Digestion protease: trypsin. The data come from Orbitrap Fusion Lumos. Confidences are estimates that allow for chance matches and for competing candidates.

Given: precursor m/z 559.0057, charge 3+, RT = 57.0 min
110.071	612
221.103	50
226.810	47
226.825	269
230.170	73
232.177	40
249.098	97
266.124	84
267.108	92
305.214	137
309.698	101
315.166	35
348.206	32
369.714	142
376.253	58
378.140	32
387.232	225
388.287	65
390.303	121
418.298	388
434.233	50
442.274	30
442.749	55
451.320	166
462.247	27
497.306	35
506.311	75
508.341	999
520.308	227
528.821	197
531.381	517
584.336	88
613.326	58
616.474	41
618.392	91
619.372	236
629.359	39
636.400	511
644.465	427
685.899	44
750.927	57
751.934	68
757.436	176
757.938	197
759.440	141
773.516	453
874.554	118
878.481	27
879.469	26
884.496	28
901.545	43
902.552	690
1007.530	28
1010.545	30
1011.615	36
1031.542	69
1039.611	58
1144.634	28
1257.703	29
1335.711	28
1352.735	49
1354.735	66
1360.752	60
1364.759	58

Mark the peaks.
y1 +K(+304.21) (451.320) | y2 +G (508.341) | y3 +Q (636.400) | y4²⁺ +H (387.232) | y6 +EE (1031.542) | y7 +L (1144.634) | y8 +L (1257.703) | y8²⁺ (629.359) | b1 +(+304.21)-I (418.298) | b2 +L (531.381) | b3 +L (644.465) | b5 +EE (902.552) | b6 +H (1039.611) | b6²⁺ (520.308) | b7²⁺ +Q (584.336) | y3-H2O (618.392) | y3-NH3 (619.372) | y5-H2O (884.496) | y5-H2O²⁺ (442.749) | a1 (390.303) | a3 (616.474) | a5 (874.554) | a6 (1011.615) | internal-EH-H2O (249.098) | internal-HQ (266.124) | internal-EH (267.108) | Imm-H (110.071) | whole tag (305.214)

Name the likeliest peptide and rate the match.
1) (+304.21)-ILLEEHQGK(+304.21) - 0.99

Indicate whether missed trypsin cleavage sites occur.
No missed cleavages.

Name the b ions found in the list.
b1, b2, b3, b5, b6 and b7.